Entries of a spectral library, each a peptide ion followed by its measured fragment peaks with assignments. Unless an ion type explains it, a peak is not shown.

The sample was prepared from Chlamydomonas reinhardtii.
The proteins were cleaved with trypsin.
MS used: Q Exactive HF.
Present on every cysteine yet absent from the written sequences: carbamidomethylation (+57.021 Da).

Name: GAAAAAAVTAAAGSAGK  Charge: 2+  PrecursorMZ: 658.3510
200.103 217 b3
271.140 188 b4
314.181 119 a5
342.178 321 b5
413.215 407 b6
419.226 245 y5
484.253 164 b7
490.263 241 y6
561.298 480 y7
632.337 347 y8
733.383 999 y9
832.448 536 y10
903.487 947 y11
974.531 751 y12
Probability: 99%

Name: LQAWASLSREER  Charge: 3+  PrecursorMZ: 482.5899
102.056 21 imm(E)
159.093 31 imm(W)
175.120 128 y1
225.125 17 b2-NH3
242.151 58 b2
304.164 138 y2
438.732 91 y7 2+
474.250 108 y8 2+
567.293 251 y9 2+
602.807 999 y10 2+
658.330 268 y5-H2O
666.838 116 y11 2+
930.468 297 y8-NH3
Probability: 99%

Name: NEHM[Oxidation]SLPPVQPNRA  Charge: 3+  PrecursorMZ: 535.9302
325.189 42 internal PVQ
360.203 40 y3
381.152 81 b3
422.241 69 internal PPVQ
439.745 62 y8 2+
440.231 95 y4-NH3
457.253 869 y4
528.187 120 b4
568.285 185 y5-NH3
585.307 519 y5
597.210 190 b5-H2O
615.218 271 b5
684.381 311 y6
710.289 287 b6-H2O
728.300 624 b6
781.434 999 y7
878.485 198 y8
Probability: 99%